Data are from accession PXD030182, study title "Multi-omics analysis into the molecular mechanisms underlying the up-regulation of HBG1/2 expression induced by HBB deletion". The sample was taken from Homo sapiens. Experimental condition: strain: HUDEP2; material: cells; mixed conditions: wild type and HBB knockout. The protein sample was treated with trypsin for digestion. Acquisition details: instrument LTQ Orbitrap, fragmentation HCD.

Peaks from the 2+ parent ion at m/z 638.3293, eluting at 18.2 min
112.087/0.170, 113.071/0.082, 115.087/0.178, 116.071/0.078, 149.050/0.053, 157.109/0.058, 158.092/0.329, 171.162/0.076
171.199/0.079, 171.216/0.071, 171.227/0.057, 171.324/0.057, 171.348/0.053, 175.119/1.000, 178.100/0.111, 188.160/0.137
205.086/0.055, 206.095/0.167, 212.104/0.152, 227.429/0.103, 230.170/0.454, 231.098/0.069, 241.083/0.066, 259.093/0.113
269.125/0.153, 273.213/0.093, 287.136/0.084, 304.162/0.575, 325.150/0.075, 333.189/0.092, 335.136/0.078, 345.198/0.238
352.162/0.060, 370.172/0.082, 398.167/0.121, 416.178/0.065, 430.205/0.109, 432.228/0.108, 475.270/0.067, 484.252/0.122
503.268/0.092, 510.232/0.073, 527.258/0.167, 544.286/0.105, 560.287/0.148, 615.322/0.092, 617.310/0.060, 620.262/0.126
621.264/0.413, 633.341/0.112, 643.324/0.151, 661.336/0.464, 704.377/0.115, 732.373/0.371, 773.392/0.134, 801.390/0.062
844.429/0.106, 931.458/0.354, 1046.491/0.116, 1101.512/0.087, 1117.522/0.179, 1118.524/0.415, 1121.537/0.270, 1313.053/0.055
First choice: (+229.16)-DSAGTAPNGTR
Reliability: confident, 99%
Not ruled out: nothing close
Monoisotopic mass: 1274.6418 Da
Error: +1.8 ppm
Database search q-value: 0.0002
Precursor neutral mass: 1274.644 Da
Fragment assignments: {"imm R-NH3": 112.087, "y1-H2O": 157.109, "y1-NH3": 158.092, "y1": 175.119, "internal-PN": 212.104, "cleaved tag": 230.170, "internal-PNG": 269.125, "y3": 333.189, "b1": 345.198, "internal-PNGT": 370.172, "y4-NH3": 430.205, "b2": 432.228, "a3": 475.270, "b3": 503.268, "y5-NH3": 527.258, "y5": 544.286, "b4": 560.287, "y6": 615.322, "a5": 633.341, "b5-H2O": 643.324, "b5": 661.336, "a6": 704.377, "b6": 732.373, "y8": 773.392, "y9": 844.429, "y10": 931.458}